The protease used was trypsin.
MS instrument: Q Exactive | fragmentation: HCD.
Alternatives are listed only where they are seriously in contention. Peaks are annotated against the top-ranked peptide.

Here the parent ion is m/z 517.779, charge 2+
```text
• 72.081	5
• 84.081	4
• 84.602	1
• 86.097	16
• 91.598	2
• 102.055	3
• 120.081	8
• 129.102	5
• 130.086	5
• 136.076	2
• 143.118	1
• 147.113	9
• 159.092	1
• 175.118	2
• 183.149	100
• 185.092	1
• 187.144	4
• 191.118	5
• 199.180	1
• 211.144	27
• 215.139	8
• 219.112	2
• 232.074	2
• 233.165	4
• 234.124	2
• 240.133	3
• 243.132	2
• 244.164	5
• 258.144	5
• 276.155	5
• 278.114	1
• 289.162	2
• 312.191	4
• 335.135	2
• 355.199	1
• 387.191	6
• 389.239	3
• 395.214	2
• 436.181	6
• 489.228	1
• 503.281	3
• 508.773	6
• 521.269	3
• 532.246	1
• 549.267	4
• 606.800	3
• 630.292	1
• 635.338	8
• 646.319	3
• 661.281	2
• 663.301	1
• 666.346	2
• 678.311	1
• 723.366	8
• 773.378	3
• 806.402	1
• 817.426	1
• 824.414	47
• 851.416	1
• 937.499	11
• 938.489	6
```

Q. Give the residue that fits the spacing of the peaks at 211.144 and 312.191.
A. Spacing 101.047 -> threonine (T), residue mass 101.048.

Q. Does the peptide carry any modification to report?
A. The answer is no.

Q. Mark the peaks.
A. K-NH3 immonium at 84.081 | L/I immonium at 86.097 | E immonium at 102.055 | y1-H2O at 129.102 | y1-NH3 at 130.086 | Y immonium at 136.076 | y1 at 147.113 | a2 at 183.149 | internal-IT-CO at 187.144 | b2 at 211.144 | internal-IT at 215.139 | internal-IE at 243.132 | y2-H2O at 258.144 | y2 at 276.155 | internal-YN at 278.114 | b3 at 312.191 | internal-GYN at 335.135 | y3 at 389.239 | internal-TGYN at 436.181 | y4 at 503.281 | precursor-H2O++ at 508.773 | b6 at 646.319 | y5 at 666.346 | y6 at 723.366 | y7-H2O at 806.402 | y7 at 824.414 | y8 at 937.499

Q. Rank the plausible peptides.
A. PITGYNIEK (prob. 85%) / PITGYQVEK (prob. 15%)
Different peptides fit this precursor.

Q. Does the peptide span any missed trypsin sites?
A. No site was missed.

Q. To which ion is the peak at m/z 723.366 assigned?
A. The signal at m/z 723.366 is annotated y6: the last 6 residues (GYNIEK), charge 1+.

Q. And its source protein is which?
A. non-specific serine/threonine protein kinase (PSYICH_LOCUS4557, A0A9P0CR31), residues 6346 to 6354.